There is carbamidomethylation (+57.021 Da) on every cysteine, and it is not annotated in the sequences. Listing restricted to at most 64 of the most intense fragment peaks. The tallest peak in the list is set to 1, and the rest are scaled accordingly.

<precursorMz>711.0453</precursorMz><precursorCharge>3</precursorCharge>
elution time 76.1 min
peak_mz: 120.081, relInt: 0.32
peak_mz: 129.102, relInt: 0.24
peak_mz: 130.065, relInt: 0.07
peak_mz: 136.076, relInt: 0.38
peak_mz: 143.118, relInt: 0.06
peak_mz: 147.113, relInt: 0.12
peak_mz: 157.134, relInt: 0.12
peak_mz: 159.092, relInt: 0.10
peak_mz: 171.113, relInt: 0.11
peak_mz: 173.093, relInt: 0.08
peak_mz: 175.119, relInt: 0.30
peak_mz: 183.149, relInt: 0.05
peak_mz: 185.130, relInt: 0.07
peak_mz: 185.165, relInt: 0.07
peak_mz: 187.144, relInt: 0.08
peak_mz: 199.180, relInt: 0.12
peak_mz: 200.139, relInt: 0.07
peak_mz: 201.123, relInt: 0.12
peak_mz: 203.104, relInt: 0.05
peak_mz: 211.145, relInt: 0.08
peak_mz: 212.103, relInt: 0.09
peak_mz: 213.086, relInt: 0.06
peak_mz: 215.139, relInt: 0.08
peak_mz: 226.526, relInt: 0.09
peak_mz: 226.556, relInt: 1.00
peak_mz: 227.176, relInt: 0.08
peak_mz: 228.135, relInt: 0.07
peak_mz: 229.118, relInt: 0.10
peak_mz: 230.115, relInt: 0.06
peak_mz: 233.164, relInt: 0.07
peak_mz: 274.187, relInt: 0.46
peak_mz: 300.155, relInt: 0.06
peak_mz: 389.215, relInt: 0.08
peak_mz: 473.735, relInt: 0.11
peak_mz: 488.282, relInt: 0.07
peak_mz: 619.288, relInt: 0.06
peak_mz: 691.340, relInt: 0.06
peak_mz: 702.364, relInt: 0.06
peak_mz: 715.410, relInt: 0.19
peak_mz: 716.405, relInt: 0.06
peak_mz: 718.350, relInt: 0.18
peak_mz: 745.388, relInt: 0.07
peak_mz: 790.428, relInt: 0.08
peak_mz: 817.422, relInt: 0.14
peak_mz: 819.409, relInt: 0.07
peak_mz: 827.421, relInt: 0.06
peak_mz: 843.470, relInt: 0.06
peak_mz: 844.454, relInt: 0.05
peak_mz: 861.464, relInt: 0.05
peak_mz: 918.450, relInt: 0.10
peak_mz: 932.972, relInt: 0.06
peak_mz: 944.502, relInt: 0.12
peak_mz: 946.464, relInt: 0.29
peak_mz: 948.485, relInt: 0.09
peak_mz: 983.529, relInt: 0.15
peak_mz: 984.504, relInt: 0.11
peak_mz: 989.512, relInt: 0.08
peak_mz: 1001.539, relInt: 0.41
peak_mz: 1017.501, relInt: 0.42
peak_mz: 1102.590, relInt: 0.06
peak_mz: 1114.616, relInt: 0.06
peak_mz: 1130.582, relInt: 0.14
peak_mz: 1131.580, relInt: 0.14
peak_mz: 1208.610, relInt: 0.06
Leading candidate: AFRDEVVEAIGTQNLVDVR
Confidence in the match: almost certain
Modified residues: none | Formula: C92H151N27O31 | Precursor mass error: +3.3 ppm | Bonds covered: 12 of 18 | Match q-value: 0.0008 | Observed mass: 2130.114 Da | Order not shown by the fragments: A1-E5, G11-T12, N14-L15
Annotation:
y2+ 274.187
b9+ 1017.501
y9+ 1001.539
F immonium 120.081
y1+ 175.119
b8+ 946.464
y6+ 715.410
b6+ 718.350
y9-H2O+ 983.529
b7+ 817.422
b10+ iso1 1131.580
b10+ 1130.582
internal-EV-CO 201.123
internal-AI-CO 157.134
y9-NH3+ 984.504
b8++ 473.735
internal-IG 171.113
internal-EV 229.118
y17-NH3++ 948.485
internal-TQ-H2O 212.103
a9+ 989.512
y3+ 389.215
internal-AI 185.130
internal-NL 228.135
y4+ 488.282
internal-NL-CO 200.139
a10+ 1102.590
internal-IG-CO 143.118
b5+ 619.288
internal-VEA 300.155
internal-TQ 230.115
y10+ 1114.616
y7+ 843.470

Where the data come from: The enzyme used for digestion was trypsin. Instrument = Orbitrap Exploris 480.